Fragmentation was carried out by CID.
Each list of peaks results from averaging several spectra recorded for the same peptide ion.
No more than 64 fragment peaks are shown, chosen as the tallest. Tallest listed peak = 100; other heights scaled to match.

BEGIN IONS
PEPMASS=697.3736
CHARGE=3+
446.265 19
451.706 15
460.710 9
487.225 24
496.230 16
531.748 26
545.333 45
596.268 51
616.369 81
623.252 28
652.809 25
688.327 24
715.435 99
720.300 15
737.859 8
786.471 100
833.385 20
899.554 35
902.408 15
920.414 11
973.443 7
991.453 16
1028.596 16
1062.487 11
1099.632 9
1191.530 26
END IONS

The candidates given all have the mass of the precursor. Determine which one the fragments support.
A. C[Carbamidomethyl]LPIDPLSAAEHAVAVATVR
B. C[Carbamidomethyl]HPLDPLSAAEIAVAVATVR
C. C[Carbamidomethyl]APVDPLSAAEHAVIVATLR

B, peptide C[Carbamidomethyl]HPLDPLSAAEIAVAVATVR. Matching the b and y ions to the spectrum gives 8 for A, 22 for B and 0 for C.

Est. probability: 0.99
Fragment annotation: [(786.471, "y8"), (715.435, "y7"), (616.369, "y6"), (596.268, "b11 2+"), (545.333, "y5"), (899.554, "y9"), (623.252, "b5"), (1191.530, "b11"), (531.748, "b10 2+"), (652.809, "b12 2+"), (688.327, "b13 2+"), (487.225, "b9-H2O 2+"), (833.385, "b7"), (446.265, "y4"), (496.230, "b9 2+"), (1028.596, "y10"), (991.453, "b9"), (451.706, "b8-H2O 2+"), (720.300, "b6"), (902.408, "b8-H2O"), (1062.487, "b10"), (920.414, "b8"), (1099.632, "y11"), (460.710, "b8 2+"), (737.859, "b14 2+"), (973.443, "b9-H2O")]